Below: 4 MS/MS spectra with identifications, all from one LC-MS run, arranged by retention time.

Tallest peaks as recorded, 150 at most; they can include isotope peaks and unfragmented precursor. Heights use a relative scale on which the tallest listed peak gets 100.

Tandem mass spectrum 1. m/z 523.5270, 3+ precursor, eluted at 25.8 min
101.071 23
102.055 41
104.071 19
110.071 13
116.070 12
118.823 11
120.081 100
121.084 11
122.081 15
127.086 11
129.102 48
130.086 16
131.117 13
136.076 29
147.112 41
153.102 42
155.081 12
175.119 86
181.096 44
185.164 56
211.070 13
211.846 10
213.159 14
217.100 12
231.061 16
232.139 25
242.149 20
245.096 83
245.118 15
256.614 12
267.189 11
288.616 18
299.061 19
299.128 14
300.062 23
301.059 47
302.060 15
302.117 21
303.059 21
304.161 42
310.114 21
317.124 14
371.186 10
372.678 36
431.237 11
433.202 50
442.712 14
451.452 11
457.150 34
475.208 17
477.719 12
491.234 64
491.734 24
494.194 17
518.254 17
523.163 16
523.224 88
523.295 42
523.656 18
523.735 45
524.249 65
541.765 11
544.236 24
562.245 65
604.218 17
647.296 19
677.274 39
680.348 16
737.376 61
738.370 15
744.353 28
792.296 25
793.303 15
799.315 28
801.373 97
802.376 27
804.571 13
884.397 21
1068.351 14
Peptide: GHDM(ox)FGDDDEEER at M+1
Certainty: 99%
Other candidates: -
Formula: C61H86N18O29S | Backbone bonds with an ion: 9 of 12
What each peak is: y1 at 175.119 | y2 at 304.161 | y3 at 433.202 | y4 at 562.245 | y5 at 677.274 | y6 at 792.296 | b3 at 310.114 | b4 at 457.150 | b5 at 604.218 | y4-H2O at 544.236 | immonium E at 102.055 | immonium H at 110.071 | immonium F at 120.081 | immonium F isotope at 121.084 | y6 isotope at 793.303

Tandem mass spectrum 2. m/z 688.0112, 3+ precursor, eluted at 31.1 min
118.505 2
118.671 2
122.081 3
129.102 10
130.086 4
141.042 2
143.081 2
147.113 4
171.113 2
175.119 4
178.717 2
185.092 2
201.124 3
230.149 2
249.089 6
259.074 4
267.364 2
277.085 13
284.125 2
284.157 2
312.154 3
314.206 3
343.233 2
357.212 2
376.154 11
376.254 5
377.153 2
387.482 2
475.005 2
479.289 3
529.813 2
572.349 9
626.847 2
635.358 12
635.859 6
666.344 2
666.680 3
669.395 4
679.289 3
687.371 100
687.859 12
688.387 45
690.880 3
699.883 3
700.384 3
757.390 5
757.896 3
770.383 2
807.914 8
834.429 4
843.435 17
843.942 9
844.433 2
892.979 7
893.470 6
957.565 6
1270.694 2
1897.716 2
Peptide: M(ox)EVATDEPNTPIKQDTKK at M+1
Certainty: 99%
Other candidates: -
Formula: C86H145N23O33S | Backbone bonds with an ion: 10 of 17
What each peak is: y1 at 147.113 | y3 at 376.254 | y8 at 957.565 | y8++ at 479.289 | y9++ at 529.813 | y11++ at 635.358 | y12++ at 699.883 | y13++ at 757.390 | y14++ at 807.914 | y15++ at 843.435 | y16++ at 892.979 | b2 at 277.085 | b3 at 376.154 | y1-H2O at 129.102 | y1-NH3 at 130.086 | y11-NH3++ at 626.847 | y12-H2O++ at 690.880 | y15-H2O++ at 834.429 | b2-H2O at 259.074 | b3-CH4SO at 312.154 | a2 at 249.089 | p-CH4SO+++ at 666.344 | internal VA at 171.113 | internal TK at 230.149 | b3 isotope at 377.153 | y11++ isotope at 635.859 | p-CH4SO+++ isotope at 666.680 | y12++ isotope at 700.384 | y13++ isotope at 757.896 | y15++ isotope at 843.942

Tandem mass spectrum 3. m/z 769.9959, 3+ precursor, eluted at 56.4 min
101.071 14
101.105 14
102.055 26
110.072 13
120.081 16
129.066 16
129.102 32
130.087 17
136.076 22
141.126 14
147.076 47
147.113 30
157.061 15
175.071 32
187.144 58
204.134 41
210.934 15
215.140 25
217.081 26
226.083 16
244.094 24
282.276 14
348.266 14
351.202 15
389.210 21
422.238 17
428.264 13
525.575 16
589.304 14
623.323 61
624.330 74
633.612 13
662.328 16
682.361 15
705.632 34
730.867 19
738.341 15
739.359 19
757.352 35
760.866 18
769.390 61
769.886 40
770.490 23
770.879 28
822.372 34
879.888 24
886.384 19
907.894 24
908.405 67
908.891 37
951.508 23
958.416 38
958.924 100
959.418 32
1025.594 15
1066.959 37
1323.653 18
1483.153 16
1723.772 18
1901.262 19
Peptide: SSSETGDEERDQVEGYDAFGK at M+2
Certainty: 90%
Other candidates: -
Formula: C94H140N26O42 | Backbone bonds with an ion: 9 of 20
What each peak is: y1 at 147.113 | y2 at 204.134 | y3 at 351.202 | y4 at 422.238 | y7 at 757.352 | y8 at 886.384 | y16++ at 907.894 | y17++ at 958.416 | b2 at 175.071 | y1-H2O at 129.102 | y1-NH3 at 130.087 | b2-H2O at 157.061 | b3-H2O at 244.094 | a2 at 147.076 | immonium Q at 101.071 | immonium E at 102.055 | immonium F at 120.081 | immonium Y at 136.076 | y17++ isotope at 958.924 | y17++ 2nd isotope at 959.418

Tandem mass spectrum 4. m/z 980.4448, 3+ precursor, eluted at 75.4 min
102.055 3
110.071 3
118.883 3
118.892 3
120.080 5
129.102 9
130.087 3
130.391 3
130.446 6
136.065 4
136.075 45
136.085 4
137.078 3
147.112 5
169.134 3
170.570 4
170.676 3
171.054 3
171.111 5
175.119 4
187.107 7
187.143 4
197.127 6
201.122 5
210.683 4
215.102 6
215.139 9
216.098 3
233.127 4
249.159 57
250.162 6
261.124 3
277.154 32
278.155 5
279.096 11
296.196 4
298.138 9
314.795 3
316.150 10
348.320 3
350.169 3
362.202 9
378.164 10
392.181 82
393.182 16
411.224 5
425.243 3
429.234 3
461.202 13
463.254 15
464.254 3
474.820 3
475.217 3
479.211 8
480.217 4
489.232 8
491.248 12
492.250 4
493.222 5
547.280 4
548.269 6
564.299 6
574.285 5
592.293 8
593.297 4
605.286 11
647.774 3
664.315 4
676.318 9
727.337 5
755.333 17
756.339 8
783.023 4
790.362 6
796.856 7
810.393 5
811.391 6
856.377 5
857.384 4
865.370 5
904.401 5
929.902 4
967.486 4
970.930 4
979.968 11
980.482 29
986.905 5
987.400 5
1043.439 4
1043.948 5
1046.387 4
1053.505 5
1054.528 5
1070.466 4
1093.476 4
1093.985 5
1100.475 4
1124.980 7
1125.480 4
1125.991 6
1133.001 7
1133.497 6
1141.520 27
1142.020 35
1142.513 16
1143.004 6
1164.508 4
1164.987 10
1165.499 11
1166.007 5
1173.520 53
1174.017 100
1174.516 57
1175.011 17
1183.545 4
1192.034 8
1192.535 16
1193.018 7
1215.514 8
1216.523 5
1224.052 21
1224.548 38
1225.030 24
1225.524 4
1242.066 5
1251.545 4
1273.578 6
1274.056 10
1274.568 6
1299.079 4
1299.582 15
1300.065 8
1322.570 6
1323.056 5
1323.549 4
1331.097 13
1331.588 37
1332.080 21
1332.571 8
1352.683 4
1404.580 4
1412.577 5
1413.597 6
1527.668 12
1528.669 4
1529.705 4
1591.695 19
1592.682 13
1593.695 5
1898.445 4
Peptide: IYDVTPYLDEHPGGESM(ox)LNNAGGENTK at M+2
Certainty: 99%
Other candidates: -
Formula: C125H189N33O47S | Backbone bonds with an ion: 18 of 26
What each peak is: y1 at 147.112 | y3 at 362.202 | y5 at 548.269 | y6 at 605.286 | y7 at 676.318 | y8 at 790.362 | y9 at 904.401 | y11 at 1164.508 | y12 at 1251.545 | y16 at 1591.695 | y19++ at 986.905 | y20++ at 1043.439 | y21++ at 1124.980 | y22++ at 1173.520 | y24++ at 1273.578 | y25++ at 1331.097 | b2 at 277.154 | b3 at 392.181 | b4 at 491.248 | b5 at 592.293 | b23++ at 1224.052 | y1-H2O at 129.102 | y1-NH3 at 130.087 | y17-NH3++ at 856.377 | y22-CH4SO++ at 1141.520 | y22-NH3++ at 1164.987 | y25-CH4SO++ at 1299.079 | y25-NH3++ at 1322.570 | b5-H2O at 574.285 | b23-NH3++ at 1215.514 | a2 at 249.159 | a4 at 463.254 | a5 at 564.299 | internal DV-CO at 187.107 | internal VT at 201.122 | internal DV at 215.102 | internal NT at 216.098 | internal PY-CO at 233.127 | internal PY at 261.124 | internal YD at 279.096 | internal DVT-H2O at 298.138 | internal DVT at 316.150 | internal YDV at 378.164 | internal YDVT at 479.211 | internal PYLD at 489.232 | internal PYLDEH at 755.333 | immonium E at 102.055 | immonium H at 110.071 | immonium Y at 136.075 | immonium Y isotope at 137.078 | a2 isotope at 250.162 | b2 isotope at 278.155 | b3 isotope at 393.182 | a4 isotope at 464.254 | internal YDVT isotope at 480.217 | b4 isotope at 492.250 | b5 isotope at 593.297 | internal PYLDEH isotope at 756.339 | y19++ isotope at 987.400 | y20++ isotope at 1043.948 | y21++ isotope at 1125.480 | y21++ 2nd isotope at 1125.991 | y22-CH4SO++ isotope at 1142.020 | y22-CH4SO++ 2nd isotope at 1142.513 | y22++ isotope at 1174.017 | y22++ 2nd isotope at 1174.516 | y22++ 3rd isotope at 1175.011 | b23++ isotope at 1224.548 | y25-CH4SO++ isotope at 1299.582 | y25++ isotope at 1331.588 | y25++ 2nd isotope at 1332.080 | y25++ 3rd isotope at 1332.571

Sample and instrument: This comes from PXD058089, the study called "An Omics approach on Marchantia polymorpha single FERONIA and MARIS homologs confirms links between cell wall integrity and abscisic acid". The origin of the sample is Marchantia polymorpha. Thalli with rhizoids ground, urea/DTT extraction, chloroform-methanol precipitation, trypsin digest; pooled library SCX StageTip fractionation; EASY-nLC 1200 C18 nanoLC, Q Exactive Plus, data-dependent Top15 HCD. Recorded for this sample: run type: fraction series; material: thallus with rhizoids; pooled conditions: Tak-1, Tak-2, Mpfer-1, Mpmri-1; extract: strong cation exchange fractionation; fraction: SCX fraction 6. Proteolysis was carried out with trypsin. Measured on Q Exactive Plus (HCD).